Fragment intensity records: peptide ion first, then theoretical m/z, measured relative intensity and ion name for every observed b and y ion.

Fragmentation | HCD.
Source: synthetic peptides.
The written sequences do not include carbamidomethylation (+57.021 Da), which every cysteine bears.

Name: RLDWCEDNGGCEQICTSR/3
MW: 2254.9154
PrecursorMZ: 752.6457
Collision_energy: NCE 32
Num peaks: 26
175.119 247 y1
262.151 149 y2
270.192 64 b2
363.199 267 y3
385.219 401 b3
523.229 999 y4
527.226 39 y8++
571.299 302 b4
573.735 148 b9++
602.246 60 b10++
636.313 592 y5
731.329 255 b5
764.372 472 y6
860.372 192 b6
893.415 395 y7
975.399 274 b7
1053.445 168 y8
1089.442 162 b8
1110.467 128 y9
1146.463 75 b9
1167.488 145 y10
1203.485 170 b10
1281.531 40 y11
1363.515 50 b11
1492.558 61 b12
1620.617 42 b13

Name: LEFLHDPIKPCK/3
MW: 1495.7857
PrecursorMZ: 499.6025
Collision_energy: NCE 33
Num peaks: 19
147.113 272 y1
243.134 999 b2
307.143 144 y2
371.718 395 y6++
378.190 53 b6++
390.202 91 b3
404.196 824 y3
429.231 55 y7++
497.761 771 y8++
532.291 225 y4
554.303 289 y9++
627.837 880 y10++
645.375 68 y5
692.358 737 y11++
742.428 635 y6
755.372 138 b6
852.425 42 b7
857.455 243 y7
994.514 56 y8

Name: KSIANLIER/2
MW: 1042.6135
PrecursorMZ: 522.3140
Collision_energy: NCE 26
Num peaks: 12
175.119 327 y1
216.134 66 b2
304.162 68 y2
329.218 75 b3
417.246 84 y3
514.298 331 b5
530.330 70 y4
644.373 138 y5
715.410 394 y6
828.494 330 y7
869.509 145 b8
915.526 999 y8

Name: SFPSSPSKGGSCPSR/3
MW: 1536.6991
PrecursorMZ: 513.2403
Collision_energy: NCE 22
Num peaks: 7
175.119 6 y1
235.108 112 b2
516.748 77 y10++
560.264 73 y11++
603.780 107 y12++
652.307 999 y13++
720.309 7 y7

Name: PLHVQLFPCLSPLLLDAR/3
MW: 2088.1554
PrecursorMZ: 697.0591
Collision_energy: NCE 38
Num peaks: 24
175.119 144 y1
181.095 22 y3++
211.144 260 b2
246.156 813 y2
288.169 66 b5++
344.711 75 b6++
348.203 221 b3
361.183 54 y3
399.248 97 y7++
418.245 35 b7++
447.271 155 b4
474.267 175 y4
546.787 38 b9++
575.330 256 b5
587.351 276 y5
688.414 386 b6
700.435 201 y6
797.488 999 y7
835.482 454 b7
884.520 409 y8
997.604 165 y9
1092.566 87 b9
1157.635 70 y10
1254.688 83 y11

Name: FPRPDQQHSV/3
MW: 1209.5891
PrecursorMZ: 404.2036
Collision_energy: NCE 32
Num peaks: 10
118.086 228 y1
205.118 392 y2
342.177 339 y3
405.691 55 y7++
483.741 93 y8++
532.268 999 y9++
613.309 153 b5
741.368 72 b6
810.374 191 y7
869.426 106 b7

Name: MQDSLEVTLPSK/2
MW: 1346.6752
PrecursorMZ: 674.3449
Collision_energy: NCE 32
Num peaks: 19
147.113 81 y1
234.145 108 y2
260.106 327 b2
331.198 999 y3
375.133 138 b3
444.282 174 y4
462.165 44 b4
545.329 182 y5
575.249 15 b5
608.825 12 y11++
644.398 146 y6
704.292 20 b6
773.440 195 y7
803.360 5 b7
886.524 73 y8
973.556 128 y9
1017.492 5 b9
1088.583 348 y10
1216.642 35 y11

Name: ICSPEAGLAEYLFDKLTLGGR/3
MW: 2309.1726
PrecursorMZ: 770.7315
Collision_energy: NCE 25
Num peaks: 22
175.119 10 y1
274.122 489 b2
289.162 18 y3
361.154 228 b3
372.740 17 y7++
503.294 20 y5
616.378 14 y6
658.286 18 b6
706.383 11 y12++
741.901 40 y13++
744.473 19 y7
798.443 9 y14++
826.954 107 y15++
859.500 9 y8
862.473 92 y16++
926.994 40 y17++
975.520 756 y18++
1006.568 23 y9
1019.036 999 y19++
1099.052 115 y20++
1282.715 14 y11
1482.795 9 y13

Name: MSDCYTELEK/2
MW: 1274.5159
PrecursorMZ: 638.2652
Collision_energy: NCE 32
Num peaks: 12
147.113 233 y1
219.080 253 b2
276.155 167 y2
334.107 114 b3
389.239 230 y3
471.715 121 y7++
518.282 160 y4
619.330 499 y5
782.393 562 y6
942.424 400 y7
1057.451 642 y8
1144.483 999 y9

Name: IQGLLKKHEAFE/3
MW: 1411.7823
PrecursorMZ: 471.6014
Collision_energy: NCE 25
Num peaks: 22
148.060 156 y1
242.150 184 b2
295.129 79 y2
299.171 28 b3
366.166 8 y3
380.685 4 y6++
391.268 5 b7++
412.255 14 b4
444.732 10 y7++
459.798 3 b8++
495.209 7 y4
501.274 29 y8++
524.319 10 b9++
525.340 3 b5
557.816 19 y9++
559.838 51 b10++
586.327 999 y10++
633.372 127 b11++
650.356 543 y11++
760.362 14 y6
888.457 10 y7
1001.541 6 y8

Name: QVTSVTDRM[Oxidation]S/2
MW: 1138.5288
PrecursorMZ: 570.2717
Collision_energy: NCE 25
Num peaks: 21
106.050 10 y1
228.134 522 b2
253.085 40 y2
329.182 107 b3
362.668 24 y6++
406.184 56 y7++
409.186 81 y3
416.214 34 b4
444.233 3 b8++
456.708 224 y8++
515.282 32 b5
517.750 51 b9++
524.213 197 y4
616.330 6 b6
625.261 999 y5
724.329 219 y6
731.357 5 b7
811.361 270 y7
887.458 7 b8
912.409 722 y8
1011.478 26 y9

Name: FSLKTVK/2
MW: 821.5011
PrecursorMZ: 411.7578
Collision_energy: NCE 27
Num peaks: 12
147.113 294 y1
235.108 261 b2
246.181 52 y2
294.708 54 y5++
338.224 352 y6++
347.229 215 y3
348.192 8 b3
475.324 245 y4
476.287 28 b4
577.334 82 b5
588.408 617 y5
675.440 999 y6